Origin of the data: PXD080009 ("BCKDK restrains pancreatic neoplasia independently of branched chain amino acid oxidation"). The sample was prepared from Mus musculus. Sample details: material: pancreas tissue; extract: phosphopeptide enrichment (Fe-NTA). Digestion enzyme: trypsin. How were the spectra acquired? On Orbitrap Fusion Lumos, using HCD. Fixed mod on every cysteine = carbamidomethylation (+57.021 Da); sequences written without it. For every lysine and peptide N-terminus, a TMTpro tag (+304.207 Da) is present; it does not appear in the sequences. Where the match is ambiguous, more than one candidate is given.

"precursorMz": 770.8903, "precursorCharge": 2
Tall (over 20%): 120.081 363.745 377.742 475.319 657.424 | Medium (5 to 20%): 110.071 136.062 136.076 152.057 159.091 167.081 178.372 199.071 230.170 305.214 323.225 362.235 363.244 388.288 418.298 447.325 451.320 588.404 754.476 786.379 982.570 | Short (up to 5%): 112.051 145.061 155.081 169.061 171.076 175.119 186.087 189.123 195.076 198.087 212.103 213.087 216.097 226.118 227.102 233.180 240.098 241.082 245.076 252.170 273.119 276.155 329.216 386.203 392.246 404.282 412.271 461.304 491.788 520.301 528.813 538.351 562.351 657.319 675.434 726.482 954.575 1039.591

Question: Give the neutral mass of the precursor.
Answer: With 1.00728 as the proton mass, (m/z − 1.00728) × 2 = 1539.766 Da.

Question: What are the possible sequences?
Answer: GLLS(ph)PPMGQSGL (prob. 99%)

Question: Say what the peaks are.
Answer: 189.123 = y2 | 276.155 = y3 | 786.379 = y8 | 362.235 = b1 | 475.319 = b2 | 588.404 = b3 | 386.203 = y4-H2O | 657.424 = b4-H3PO4 | 754.476 = b5-H3PO4 | 982.570 = b7-H3PO4 | 1039.591 = b8-H3PO4 | 447.325 = a2 | 273.119 = int(GQS) | 305.214 = tag ion

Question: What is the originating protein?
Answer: B-cell CLL/lymphoma 9-like protein (Bcl9l, Q67FY2), residues 744 to 755.

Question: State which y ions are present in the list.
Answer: y2, y3 and y8.